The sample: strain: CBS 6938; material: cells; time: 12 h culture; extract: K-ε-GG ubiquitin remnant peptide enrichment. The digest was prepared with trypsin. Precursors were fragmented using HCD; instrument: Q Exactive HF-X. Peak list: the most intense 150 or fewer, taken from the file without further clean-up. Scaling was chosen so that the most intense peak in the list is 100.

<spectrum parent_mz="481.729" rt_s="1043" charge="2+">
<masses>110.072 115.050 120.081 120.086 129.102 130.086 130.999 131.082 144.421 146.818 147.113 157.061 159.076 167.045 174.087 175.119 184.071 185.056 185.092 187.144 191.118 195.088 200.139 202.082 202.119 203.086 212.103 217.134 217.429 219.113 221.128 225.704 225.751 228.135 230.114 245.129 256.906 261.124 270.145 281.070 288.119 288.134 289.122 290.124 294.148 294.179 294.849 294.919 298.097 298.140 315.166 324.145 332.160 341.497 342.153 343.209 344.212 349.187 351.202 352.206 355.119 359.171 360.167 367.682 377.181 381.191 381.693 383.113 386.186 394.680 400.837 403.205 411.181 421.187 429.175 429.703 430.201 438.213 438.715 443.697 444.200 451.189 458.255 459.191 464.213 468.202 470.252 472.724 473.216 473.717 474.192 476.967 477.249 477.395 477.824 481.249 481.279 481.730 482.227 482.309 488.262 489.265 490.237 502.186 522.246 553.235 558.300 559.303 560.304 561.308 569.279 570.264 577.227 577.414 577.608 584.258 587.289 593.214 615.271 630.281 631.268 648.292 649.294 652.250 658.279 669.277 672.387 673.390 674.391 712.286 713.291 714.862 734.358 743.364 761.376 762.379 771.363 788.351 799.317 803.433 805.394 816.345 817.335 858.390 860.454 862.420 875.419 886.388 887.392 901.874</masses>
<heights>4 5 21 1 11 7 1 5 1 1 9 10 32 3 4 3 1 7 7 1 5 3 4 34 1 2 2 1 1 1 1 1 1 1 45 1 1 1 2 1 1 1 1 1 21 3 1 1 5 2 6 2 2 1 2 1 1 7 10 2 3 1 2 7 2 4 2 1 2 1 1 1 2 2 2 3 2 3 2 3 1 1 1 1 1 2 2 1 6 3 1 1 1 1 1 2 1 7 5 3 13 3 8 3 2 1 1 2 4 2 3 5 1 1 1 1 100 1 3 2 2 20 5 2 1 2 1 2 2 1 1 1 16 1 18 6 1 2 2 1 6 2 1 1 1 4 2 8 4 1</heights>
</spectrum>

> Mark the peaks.
y1 +K 147.113, y2 +F 294.179, y3 +G 351.202, y4 +H 488.262, y5 +C(cam) 648.292, y6 +L 761.376, y6++ 381.191, y7 +N 875.419, y7++ 438.213, b2 +SN 202.082, b3 +L 315.166, b6 +C(cam)HG 669.277, b7 +F 816.345, y1-H2O 129.102, y1-NH3 130.086, y4-H2O 470.252, y5-NH3 631.268, y7-NH3 858.390, y7-NH3++ 429.703, b2-H2O 184.071, b2-NH3 185.056, b3-NH3 298.140, b6-NH3 652.250, b7-NH3 799.317, a2 174.087, a7 788.351, prec-H2O++ 472.724, prec-NH3++ 473.216, prec++ 481.730, int(HGF) 342.153, int(C(cam)HG) 355.119, int(LC(cam)H) 411.181, int(LC(cam)HG) 468.202, int(C(cam)HGF) 502.186, imm(H) 110.072, imm(F) 120.081, b2 13C 203.086, y3 13C 352.206, y6++ 13C 381.693, y7-NH3++ 13C 430.201, y7++ 13C 438.715, prec-NH3++ 13C 473.717, prec++ 13C 482.227, y4 13C 489.265, y5 13C 649.294, y6 13C 762.379

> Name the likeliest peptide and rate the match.
SNLC(cam)HGFK
Confidence: near certain, 99%

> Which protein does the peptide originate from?
Mitochondrial/chloroplast ribosomal protein L15/L10 (A0A0F7SFF3), residues 139 to 146.

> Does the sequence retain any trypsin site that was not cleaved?
Count: 0.